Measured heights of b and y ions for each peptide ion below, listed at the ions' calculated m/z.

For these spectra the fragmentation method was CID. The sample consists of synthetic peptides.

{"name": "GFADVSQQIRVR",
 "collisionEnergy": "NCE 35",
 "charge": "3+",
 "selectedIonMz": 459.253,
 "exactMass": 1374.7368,
 "peaks": [[205.097, 31, "b2"], [276.134, 11, "b3"], [443.764, 58, "y7(2+)"], [490.230, 11, "b5"], [493.299, 34, "y8(2+)"], [550.812, 100, "y9(2+)"], [577.262, 4, "b6"], [586.331, 75, "y10(2+)"]]}

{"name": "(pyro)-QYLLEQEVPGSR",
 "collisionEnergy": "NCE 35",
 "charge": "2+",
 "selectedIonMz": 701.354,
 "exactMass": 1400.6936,
 "peaks": [[388.187, 3, "b3"], [416.225, 100, "y4"], [501.271, 5, "b4"], [507.764, 2, "y9(2+)"], [515.294, 16, "y5"], [564.306, 3, "y10(2+)"], [630.313, 6, "b5"], [644.336, 5, "y6"], [645.838, 2, "y11(2+)"], [758.372, 4, "b6"], [772.395, 8, "y7"], [887.415, 23, "b7"], [901.437, 7, "y8"], [986.483, 72, "b8"], [1227.589, 2, "b11"]]}

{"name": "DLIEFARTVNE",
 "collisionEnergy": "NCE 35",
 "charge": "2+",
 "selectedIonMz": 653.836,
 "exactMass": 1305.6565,
 "peaks": [[229.118, 6, "b2"], [262.103, 27, "y2"], [342.202, 9, "b3"], [361.172, 3, "y3"], [462.219, 8, "y4"], [471.245, 11, "b4"], [473.753, 2, "b8(2+)"], [483.238, 1, "y8(2+)"], [523.287, 14, "b9(2+)"], [539.780, 12, "y9(2+)"], [580.309, 24, "b10(2+)"], [596.322, 3, "y10(2+)"], [618.313, 29, "b5"], [689.350, 31, "b6"], [836.426, 24, "y7"], [845.452, 20, "b7"], [946.499, 11, "b8"], [965.469, 27, "y8"], [1045.568, 100, "b9"], [1078.553, 4, "y9"], [1159.611, 9, "b10"]]}

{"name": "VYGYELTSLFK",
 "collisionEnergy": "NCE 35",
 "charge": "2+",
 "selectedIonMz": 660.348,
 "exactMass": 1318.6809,
 "peaks": [[263.139, 15, "b2"], [294.181, 5, "y2"], [298.176, 2, "y5(2+)"], [320.160, 6, "b3"], [407.265, 4, "y3"], [419.239, 3, "y7(2+)"], [483.224, 11, "b4"], [494.297, 16, "y4"], [500.771, 4, "y8(2+)"], [529.282, 28, "y9(2+)"], [595.345, 18, "y5"], [610.814, 15, "y10(2+)"], [612.266, 38, "b5"], [708.429, 17, "y6"], [725.350, 9, "b6"], [826.398, 5, "b7"], [837.472, 35, "y7"], [913.430, 2, "b8"], [1000.535, 11, "y8"], [1026.514, 4, "b9"], [1057.556, 100, "y9"], [1173.583, 5, "b10"], [1220.620, 2, "y10"]]}

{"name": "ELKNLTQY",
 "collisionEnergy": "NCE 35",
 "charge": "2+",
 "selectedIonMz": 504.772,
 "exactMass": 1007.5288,
 "peaks": [[182.081, 100, "y1"], [243.134, 5, "b2"], [310.140, 53, "y2"], [350.205, 5, "b6(2+)"], [371.229, 5, "b3"], [383.708, 5, "y6(2+)"], [411.187, 50, "y3"], [414.235, 26, "b7(2+)"], [440.250, 3, "y7(2+)"], [524.271, 5, "y4"], [598.356, 16, "b5"], [638.314, 21, "y5"], [699.404, 21, "b6"], [766.409, 26, "y6"], [827.462, 37, "b7"]]}